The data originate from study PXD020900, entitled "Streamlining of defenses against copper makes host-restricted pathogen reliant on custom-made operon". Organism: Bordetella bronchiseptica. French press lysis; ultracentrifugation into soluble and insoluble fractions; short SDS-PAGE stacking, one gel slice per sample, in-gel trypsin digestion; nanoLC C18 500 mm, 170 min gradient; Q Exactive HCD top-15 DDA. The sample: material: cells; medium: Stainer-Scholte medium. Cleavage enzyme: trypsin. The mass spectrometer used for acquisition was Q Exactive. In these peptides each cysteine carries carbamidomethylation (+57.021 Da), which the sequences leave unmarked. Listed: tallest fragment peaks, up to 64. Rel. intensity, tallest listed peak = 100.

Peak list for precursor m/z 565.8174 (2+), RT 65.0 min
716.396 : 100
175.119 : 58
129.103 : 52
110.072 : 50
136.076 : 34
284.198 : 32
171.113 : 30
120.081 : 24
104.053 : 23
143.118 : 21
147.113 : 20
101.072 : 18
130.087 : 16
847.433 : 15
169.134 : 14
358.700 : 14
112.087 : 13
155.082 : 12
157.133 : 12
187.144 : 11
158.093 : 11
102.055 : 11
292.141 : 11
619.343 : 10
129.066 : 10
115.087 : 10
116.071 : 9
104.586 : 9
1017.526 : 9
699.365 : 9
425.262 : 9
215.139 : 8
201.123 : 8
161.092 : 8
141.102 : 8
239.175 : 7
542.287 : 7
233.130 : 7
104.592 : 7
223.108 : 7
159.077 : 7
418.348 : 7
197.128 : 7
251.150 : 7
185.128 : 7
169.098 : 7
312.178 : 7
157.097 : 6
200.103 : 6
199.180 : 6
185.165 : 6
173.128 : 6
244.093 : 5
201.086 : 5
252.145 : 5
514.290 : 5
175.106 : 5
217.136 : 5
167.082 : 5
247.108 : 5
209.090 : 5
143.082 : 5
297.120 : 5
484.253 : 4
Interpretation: IGIMPGHIHR 0.99
Mods: none | Monoisotopic mass: 1129.6179 Da | Precursor mass error: +2.1 ppm | Share of listed intensity explained: 50% | Backbone bonds with an ion: 7 of 9 | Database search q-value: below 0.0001 | From protein: Succinate--CoA ligase [ADP-forming] subunit alpha (sucD, A0ABR4RC28) | Location: 140-149 | Organism: Bordetella bronchiseptica | Order not shown by the fragments: I1-G2, G6-H7
Annotation: 716.396 -> y6 | 175.119 -> y1 | 110.072 -> immonium H | 284.198 -> b3 | 171.113 -> b2 | 104.053 -> immonium M | 143.118 -> a2 | 847.433 -> y7 | 358.700 -> y6 2+ | 112.087 -> immonium R-NH3 | 155.082 -> int(PG) | 158.093 -> y1-NH3 | 292.141 -> int(PGH) | 619.343 -> y5 | 699.365 -> y6-NH3 | 425.262 -> y3 | 542.287 -> int(PGHIH) | 251.150 -> int(HI) | 312.178 -> y2